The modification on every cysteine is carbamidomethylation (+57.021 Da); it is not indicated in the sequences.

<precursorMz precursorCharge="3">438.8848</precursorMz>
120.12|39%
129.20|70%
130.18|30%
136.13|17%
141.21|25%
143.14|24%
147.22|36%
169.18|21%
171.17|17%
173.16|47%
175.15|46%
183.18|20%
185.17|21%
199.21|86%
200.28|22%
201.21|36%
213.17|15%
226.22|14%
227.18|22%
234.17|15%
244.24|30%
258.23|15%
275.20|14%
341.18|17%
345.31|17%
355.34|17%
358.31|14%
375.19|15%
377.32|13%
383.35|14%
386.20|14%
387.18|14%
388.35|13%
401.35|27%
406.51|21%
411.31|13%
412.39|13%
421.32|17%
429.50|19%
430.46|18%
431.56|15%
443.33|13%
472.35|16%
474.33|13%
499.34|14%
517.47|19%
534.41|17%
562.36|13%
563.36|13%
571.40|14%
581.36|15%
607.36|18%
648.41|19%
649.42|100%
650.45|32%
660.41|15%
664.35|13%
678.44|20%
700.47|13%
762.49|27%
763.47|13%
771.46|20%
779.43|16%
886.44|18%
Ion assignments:
y1-H2O 129.20
immonium F 120.12
y1 147.22
a2 183.18
y8 771.46
b4 429.50
y10++ 517.47
y9 886.44
y3-NH3 or y8+++ 258.23
y8++ 386.20
y3 275.20
y5 499.34
b4-H2O 411.31
y7 700.47
Peptide call: IPAFDASNSHGAK (prob. 0.99)
Modifications: none | Calculated monoisotopic mass: 1313.6364 Da | Precursor error: -2.9 ppm | Cleavages seen: 7 of 12 | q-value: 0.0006 | Protein match: heme oxygenase (biliverdin-producing) (A0A913XLP4) | Observed mass: 1313.633 Da | Order not fixed by the main ion series: I1-A3, S7-N8, S9-H10, G11-A12

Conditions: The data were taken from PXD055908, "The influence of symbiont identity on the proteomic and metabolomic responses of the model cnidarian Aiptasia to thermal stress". Sample organism: Exaiptasia diaphana. Sample details: material: host tissue fraction (symbionts removed). Proteins were cut into peptides with trypsin. Which instrument and fragmentation? Orbitrap Fusion Lumos and HCD. Fragment masses are of low resolution, good to about 0.5 m/z.